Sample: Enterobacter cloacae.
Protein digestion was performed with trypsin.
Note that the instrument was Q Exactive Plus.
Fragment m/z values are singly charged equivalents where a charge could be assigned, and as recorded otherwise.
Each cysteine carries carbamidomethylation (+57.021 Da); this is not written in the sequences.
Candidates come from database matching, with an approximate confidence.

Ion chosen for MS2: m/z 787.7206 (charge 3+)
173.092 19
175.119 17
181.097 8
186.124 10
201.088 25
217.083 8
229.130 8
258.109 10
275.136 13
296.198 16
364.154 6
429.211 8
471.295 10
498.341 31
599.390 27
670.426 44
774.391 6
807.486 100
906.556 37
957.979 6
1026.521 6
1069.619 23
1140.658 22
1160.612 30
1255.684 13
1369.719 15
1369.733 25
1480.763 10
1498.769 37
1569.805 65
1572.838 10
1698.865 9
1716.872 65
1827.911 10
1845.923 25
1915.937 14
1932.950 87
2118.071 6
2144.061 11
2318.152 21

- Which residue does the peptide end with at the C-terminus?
  It is arginine (R).

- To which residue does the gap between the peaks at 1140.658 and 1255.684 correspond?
  A gap of 115.026 fits aspartate (D), residue mass 115.027.

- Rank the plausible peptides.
  AEGK[+43.0058]SEFAENDAYVHATPLIR - 0.90

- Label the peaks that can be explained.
  175.12 = y_1, 498.34 = y_4, 599.39 = y_5, 670.43 = y_6, 807.49 = y_7, 906.56 = y_8, 1069.62 = y_9, 1140.66 = y_10, 1255.68 = y_11, 1369.72 = y_12, 1498.77 = y_13, 1569.81 = y_14, 1716.87 = y_15, 1845.92 = y_16, 1932.95 = y_17, 201.09 = b_2, 258.11 = b_3, 429.21 = b_4, 1480.76 = y_13-H2O, 1698.87 = y_15-H2O, 1827.91 = y_16-H2O, 1915.94 = y_17-NH3, 957.98 = y_17-H2O^2+, 2144.06 = y_19-NH3, 173.09 = a_2, 217.08 = int(SE), 229.13 = int(GK[+43.0058]), 364.15 = int(SEF)

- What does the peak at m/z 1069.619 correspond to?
  The peak at m/z 1069.619 is assigned to y_9, which represents the last 9 residues (YVHATPLIR), charge 1+.

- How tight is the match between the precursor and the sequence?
  With a calculated m/z of 787.7205, the error comes to +0.1 ppm.

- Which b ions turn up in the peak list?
  b2, b3 and b4.